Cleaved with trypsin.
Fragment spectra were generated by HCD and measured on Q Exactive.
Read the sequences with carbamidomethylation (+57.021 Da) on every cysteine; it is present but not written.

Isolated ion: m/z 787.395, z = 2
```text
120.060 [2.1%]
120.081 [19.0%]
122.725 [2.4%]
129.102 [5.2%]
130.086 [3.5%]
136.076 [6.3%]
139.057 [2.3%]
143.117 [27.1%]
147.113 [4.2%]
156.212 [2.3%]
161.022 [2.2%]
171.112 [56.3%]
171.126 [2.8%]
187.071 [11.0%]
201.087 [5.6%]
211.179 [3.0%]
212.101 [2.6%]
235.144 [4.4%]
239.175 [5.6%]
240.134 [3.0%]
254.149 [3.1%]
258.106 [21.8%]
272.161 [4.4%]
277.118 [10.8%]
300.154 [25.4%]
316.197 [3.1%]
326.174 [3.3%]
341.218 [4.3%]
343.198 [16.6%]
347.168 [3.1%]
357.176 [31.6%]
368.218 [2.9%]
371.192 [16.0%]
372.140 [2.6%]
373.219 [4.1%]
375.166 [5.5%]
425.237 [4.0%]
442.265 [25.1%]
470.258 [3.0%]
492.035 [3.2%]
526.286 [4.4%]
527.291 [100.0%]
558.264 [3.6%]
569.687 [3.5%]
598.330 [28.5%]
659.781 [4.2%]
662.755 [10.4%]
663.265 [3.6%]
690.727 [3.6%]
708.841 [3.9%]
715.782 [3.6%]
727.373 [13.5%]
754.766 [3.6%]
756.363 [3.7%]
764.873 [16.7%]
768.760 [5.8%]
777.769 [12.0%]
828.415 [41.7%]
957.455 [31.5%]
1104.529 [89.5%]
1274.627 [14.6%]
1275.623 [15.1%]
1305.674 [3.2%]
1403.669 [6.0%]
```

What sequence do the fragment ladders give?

Precursor m/z 787.395, charge 2+, neutral mass 1572.775 Da.

In the y series, reading runs from the C-terminus and begins at water plus a proton (19.018):
y(n) 316.197: +297.179 = residues not identified by this step
y(n) 373.219: +57.022 = G
y(n) 527.291: +154.072 = a gap (could be G + P, in either order)
y(n) 598.330: +71.039 = A
y(n) 727.373: +129.043 = E
y(n) 828.415: +101.042 = T
y(n) 957.455: +129.040 = E
y(n) 1104.529: +147.074 = F
y(n) 1274.627: +170.098 = a gap (could be A + V, or G + L/I, in either order)
y(n) 1403.669: +129.042 = E
End of the y ladder to MH+: 170.11 = a gap (could be A + V, or G + L/I, in either order)

b ions read from the N-terminal end; the starting point is a proton (1.007):
b2 171.112: +170.105 = a gap (could be A + V, or G + L/I, in either order)
b3 300.154: +129.042 = E
b4 357.176: +57.022 = G
b5 470.258: +113.082 = L/I

Partial sequence: {170.105}EGLFETEA{154.072}G{297.179}. L = Leu or Ile.

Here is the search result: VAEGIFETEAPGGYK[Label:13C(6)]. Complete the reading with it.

170.105: VA, 170.106 by calculation
154.072: PG, 154.074 by calculation
297.179: YK[Label:13C(6)], 297.178 by calculation
Calculated mass 1572.777 Da; observed 1572.775 Da.

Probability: 0.99
Marked peaks: y5 (527.291) | y10 (1104.529) | b2 (171.112) | y8 (828.415) | b4 (357.176) | y9 (957.455) | y6 (598.330) | a2 (143.117) | b3 (300.154) | a5 (442.265) | internal AEG (258.106) | imm. F (120.081) | internal AEGI (371.192) | y12 13C (1275.623) | y12 (1274.627) | y7 (727.373) | internal EG (187.071) | internal FE (277.118) | imm. Y (136.076) | y13 (1403.669) | internal AE (201.087) | internal PGGY (375.166) | a3 (272.161) | y3 (373.219) | y2 (316.197) | b5 (470.258) | internal PGG (212.101)